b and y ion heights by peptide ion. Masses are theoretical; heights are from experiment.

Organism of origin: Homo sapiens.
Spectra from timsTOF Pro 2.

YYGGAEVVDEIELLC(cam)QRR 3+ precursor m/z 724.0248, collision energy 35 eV
<pre>
(327.134 37) <b2>
(384.155 24) <b3>
(423.242 7) <y6^2+>
(544.306 38) <y8^2+>
(608.827 33) <y9^2+>
(619.309 28) <y4>
(641.257 19) <b6>
(666.340 21) <y10^2+>
(715.875 20) <y11^2+>
(765.409 38) <y12^2+>
(829.930 31) <y13^2+>
(845.477 20) <y6>
(893.959 16) <y15^2+>
(922.470 100) <y16^2+>
(974.520 10) <y7>
(1004.002 47) <y17^2+>
</pre>

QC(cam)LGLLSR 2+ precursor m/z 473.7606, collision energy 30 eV
<pre>
(262.151 8) <y2>
(289.096 3) <b2>
(375.235 25) <y3>
(488.319 28) <y4>
(545.341 100) <y5>
(658.425 68) <y6>
(685.370 9) <b6>
(818.455 17) <y7>
</pre>

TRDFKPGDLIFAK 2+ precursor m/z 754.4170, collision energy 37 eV
<pre>
(218.150 49) <y2>
(258.156 70) <b2>
(365.218 100) <y3>
(373.183 51) <b3>
(478.302 55) <y4>
(520.251 35) <b4>
(591.386 62) <y5>
(648.346 59) <b5>
(745.399 32) <b6>
(763.435 39) <y7>
(860.488 24) <y8>
(917.448 32) <b8>
(1030.532 13) <b9>
(1135.651 13) <y10>
(1143.616 66) <b10>
(1250.678 56) <y11>
(1290.684 38) <b11>
(1361.721 12) <b12>
</pre>

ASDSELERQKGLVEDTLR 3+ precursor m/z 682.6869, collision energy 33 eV
<pre>
(361.135 75) <b4>
(389.251 69) <y3>
(504.278 17) <y4>
(572.783 71) <b10^2+>
(633.320 48) <y5>
(657.878 15) <y11^2+>
(722.399 26) <y12^2+>
(732.305 55) <b7>
(732.389 71) <y6>
(778.941 46) <y13^2+>
(843.463 60) <y14^2+>
(886.979 31) <y15^2+>
(888.406 38) <b8>
(902.494 83) <y8>
(944.492 100) <y16^2+>
</pre>

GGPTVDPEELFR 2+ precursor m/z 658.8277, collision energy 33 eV
<pre>
(212.103 29) <b3>
(313.151 19) <b4>
(322.187 36) <y2>
(412.219 6) <b5>
(435.271 34) <y3>
(527.246 14) <b6>
(564.314 16) <y4>
(693.357 27) <y5>
(790.409 100) <y6>
(905.436 40) <y7>
(1004.505 30) <y8>
(1105.552 40) <y9>
</pre>

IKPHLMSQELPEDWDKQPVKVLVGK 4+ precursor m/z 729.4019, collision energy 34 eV
<pre>
(242.186 71) <b2>
(360.715 35) <b6^2+>
(416.287 29) <y4>
(420.289 96) <y8^2+>
(468.260 41) <b8^2+>
(476.298 28) <b4>
(515.355 72) <y5>
(532.781 34) <b9^2+>
(548.366 28) <y10^2+>
(589.324 27) <b10^2+>
(589.382 48) <b5>
(605.880 49) <y11^2+>
(637.850 100) <b11^2+>
(643.450 14) <y6>
(720.423 63) <b6>
(756.433 76) <y13^2+>
(820.954 42) <y14^2+>
(839.571 28) <y8>
(869.480 81) <y15^2+>
(935.513 18) <b8>
(967.630 12) <y9>
(990.544 13) <y17^2+>
(1064.556 14) <b9>
(1095.725 12) <y10>
(1163.609 27) <y20^2+>
(1177.640 30) <b10>
</pre>

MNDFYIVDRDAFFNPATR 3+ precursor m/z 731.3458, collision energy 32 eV
<pre>
(246.091 81) <b2>
(279.653 58) <y5^2+>
(361.118 26) <b3>
(444.257 59) <y4>
(508.186 28) <b4>
(558.299 11) <y5>
(577.769 42) <b9^2+>
(597.804 44) <y10^2+>
(635.282 29) <b10^2+>
(655.318 38) <y11^2+>
(670.801 14) <b11^2+>
(671.249 22) <b5>
(704.852 59) <y12^2+>
(705.368 28) <y6>
(761.394 100) <y13^2+>
(784.333 11) <b6>
(842.926 98) <y14^2+>
(852.436 23) <y7>
(883.402 38) <b7>
(916.460 86) <y15^2+>
(923.473 12) <y8>
(973.973 91) <y16^2+>
(1030.995 79) <y17^2+>
(1038.500 32) <y9>
(1340.594 23) <b11>
(1487.662 11) <b12>
</pre>

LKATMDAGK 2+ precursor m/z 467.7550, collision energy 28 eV
<pre>
(242.186 12) <b2>
(275.171 26) <y3>
(313.223 18) <b3>
(390.198 17) <y4>
(414.271 20) <b4>
(521.239 9) <y5>
(545.312 6) <b5>
(622.286 27) <y6>
(660.339 11) <b6>
(693.324 100) <y7>
(788.397 3) <b8>
(821.419 5) <y8>
</pre>

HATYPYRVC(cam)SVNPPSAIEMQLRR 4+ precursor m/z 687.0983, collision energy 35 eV
<pre>
(209.103 42) <b2>
(352.205 91) <y5^2+>
(445.219 58) <b7^2+>
(473.214 59) <b4>
(508.787 100) <y8^2+>
(570.267 28) <b5>
(572.363 35) <y4>
(600.830 38) <y10^2+>
(618.285 34) <b10^2+>
(649.356 24) <y11^2+>
(667.819 27) <b11^2+>
(703.403 48) <y5>
(706.377 40) <y12^2+>
(733.330 53) <b6>
(799.428 48) <y14^2+>
(879.443 71) <y15^2+>
(900.928 46) <b16^2+>
(928.977 52) <y16^2+>
(945.530 14) <y7>
(1103.599 12) <y9>
(1200.652 47) <y10>
(1218.617 45) <y20^2+>
(1334.631 12) <b11>
(1448.674 25) <b12>
</pre>

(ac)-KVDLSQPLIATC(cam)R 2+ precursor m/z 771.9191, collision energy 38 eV
<pre>
(270.181 13) <b2>
(385.208 57) <b3>
(498.292 31) <b4>
(507.234 15) <y4>
(620.318 15) <y5>
(830.455 31) <y7>
(958.514 100) <y8>
(1045.546 41) <y9>
(1158.630 16) <y10>
</pre>

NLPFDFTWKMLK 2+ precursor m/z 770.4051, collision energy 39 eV
<pre>
(325.187 22) <b3>
(391.237 24) <y3>
(472.255 44) <b4>
(519.332 100) <y4>
(705.412 50) <y5>
(806.459 45) <y6>
(953.528 79) <y7>
(1068.555 45) <y8>
(1215.623 11) <y9>
(1312.676 50) <y10>
(1393.697 10) <b11>
</pre>